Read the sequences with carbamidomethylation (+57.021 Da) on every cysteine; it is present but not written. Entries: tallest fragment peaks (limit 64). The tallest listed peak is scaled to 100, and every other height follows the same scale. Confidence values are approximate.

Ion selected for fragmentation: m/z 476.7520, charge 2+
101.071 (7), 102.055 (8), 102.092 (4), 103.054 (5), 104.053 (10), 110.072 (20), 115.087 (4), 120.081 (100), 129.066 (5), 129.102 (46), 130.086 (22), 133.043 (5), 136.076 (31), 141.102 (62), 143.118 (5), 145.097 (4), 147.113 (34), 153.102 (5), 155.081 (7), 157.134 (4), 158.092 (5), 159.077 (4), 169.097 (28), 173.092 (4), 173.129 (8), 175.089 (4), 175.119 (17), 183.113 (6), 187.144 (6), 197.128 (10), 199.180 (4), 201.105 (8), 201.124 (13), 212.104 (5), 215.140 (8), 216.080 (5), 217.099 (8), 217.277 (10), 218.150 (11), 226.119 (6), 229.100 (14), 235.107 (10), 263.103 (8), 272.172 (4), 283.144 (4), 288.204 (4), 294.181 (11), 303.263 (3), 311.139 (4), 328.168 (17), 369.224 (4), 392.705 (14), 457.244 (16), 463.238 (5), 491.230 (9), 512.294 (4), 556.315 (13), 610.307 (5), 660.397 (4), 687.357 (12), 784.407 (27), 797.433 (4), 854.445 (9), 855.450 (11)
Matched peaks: {"147.113": "y1 +K", "294.181": "y2 +F", "457.244": "y3 +Y", "556.315": "y4 +V", "687.357": "y5 +M", "784.407": "y6 +P", "392.705": "y6(2+)", "855.450": "y7 +A", "169.097": "b2 +PA", "129.102": "y1-18", "130.086": "y1-17", "141.102": "a2", "201.105": "internal PM-28", "229.100": "internal PM", "283.144": "internal YF-28", "311.139": "internal YF", "328.168": "internal PMV", "491.230": "internal PMVY", "104.053": "imm M", "120.081": "imm F", "136.076": "imm Y"}
Rank 1: PAPMVYFK
Reliability: 0.99
PTMs: none; Explained intensity: 64%; Bonds covered: 7 of 7; Protein's organism: Homo sapiens; Measured neutral mass: 951.489 Da; Order not shown by the fragments: none

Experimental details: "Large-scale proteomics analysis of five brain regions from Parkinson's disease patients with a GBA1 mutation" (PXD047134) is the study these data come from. Source species: Homo sapiens. Conditions of this sample: material: brain tissue; clinical group: control. Protease: trypsin. Recorded with HCD fragmentation (instrument: Q Exactive HF).